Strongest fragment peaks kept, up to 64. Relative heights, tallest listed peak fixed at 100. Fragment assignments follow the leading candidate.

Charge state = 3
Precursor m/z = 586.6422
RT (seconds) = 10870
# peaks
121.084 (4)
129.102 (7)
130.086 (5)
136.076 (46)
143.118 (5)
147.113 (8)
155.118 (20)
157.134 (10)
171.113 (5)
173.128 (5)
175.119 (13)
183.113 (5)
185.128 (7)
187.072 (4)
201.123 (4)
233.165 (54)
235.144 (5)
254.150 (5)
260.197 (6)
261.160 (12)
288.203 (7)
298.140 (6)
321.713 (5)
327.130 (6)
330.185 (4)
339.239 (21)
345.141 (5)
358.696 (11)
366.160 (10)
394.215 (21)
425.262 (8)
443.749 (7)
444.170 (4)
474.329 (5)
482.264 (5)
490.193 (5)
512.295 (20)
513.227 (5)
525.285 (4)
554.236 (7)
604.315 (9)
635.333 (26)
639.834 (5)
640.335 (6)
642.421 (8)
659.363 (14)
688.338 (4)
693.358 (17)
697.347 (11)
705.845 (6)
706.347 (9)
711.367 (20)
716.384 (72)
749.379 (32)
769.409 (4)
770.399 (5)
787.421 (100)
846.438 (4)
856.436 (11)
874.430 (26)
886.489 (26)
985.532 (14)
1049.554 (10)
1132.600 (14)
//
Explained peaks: y1 = 147.11, y2 = 260.20, y4 = 474.33, y6 = 642.42, y6²⁺ = 321.71, y10 = 985.53, y11 = 1132.60, y12²⁺ = 635.33, y14²⁺ = 749.38, b2 = 261.16, y1-H2O = 129.10, y1-NH3 = 130.09, a2 = 233.17, int(DNP) = 327.13, int(PMH) = 366.16, int(FPMH) = 513.23
Proposed peptides:
- LFPMHFGGDNPATLLK (prob. 99%)
Modifications: none
Monoisotopic mass: 1756.8971 Da
Explained intensity: 26%
Cleavages seen: 8 of 15
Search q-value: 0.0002

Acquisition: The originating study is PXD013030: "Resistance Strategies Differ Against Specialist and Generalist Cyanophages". Conditions of this sample: organism: Synechococcus; treatment: cyanophage infection. Enzyme used for proteolysis: trypsin. The peptide ions were fragmented by HCD; the mass spectrometer was Q Exactive.